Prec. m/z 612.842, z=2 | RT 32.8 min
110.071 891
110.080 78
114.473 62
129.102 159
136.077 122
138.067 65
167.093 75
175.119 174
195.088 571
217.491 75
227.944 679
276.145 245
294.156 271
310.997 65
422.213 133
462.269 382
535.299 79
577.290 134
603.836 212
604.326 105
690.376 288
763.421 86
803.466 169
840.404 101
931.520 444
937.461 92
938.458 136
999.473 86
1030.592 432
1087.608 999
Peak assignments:
110.071	H immonium
167.093	a2
175.119	y1
195.088	b2
276.145	b3-H2O
294.156	b3
422.213	b4
462.269	y4
535.299	b5
577.290	y5
603.836	parent-H2O 2+
604.326	parent-NH3 2+
690.376	y6
763.421	b7
803.466	y7
931.520	y8
1030.592	y9
1087.608	y10
Rank 1: HGVQILDTVSR
Est. probability: 0.99
PTMs: none; Elemental formula: C52H89N17O17; Monoisotopic mass: 1223.6622 Da; Explained intensity: 77%; Bonds covered: 8 of 10; Protein match: Amidophosphoribosyltransferase (Ppat, A0AAX6PEJ5); Order taken from the database: T8-S10

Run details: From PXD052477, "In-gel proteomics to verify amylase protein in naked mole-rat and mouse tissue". Species in the dataset: Mus musculus and Heterocephalus glaber. Sample conditions: extract: in-gel tryptic digest. Proteins were cut into peptides with trypsin. These are HCD spectra acquired on Orbitrap Exploris 480.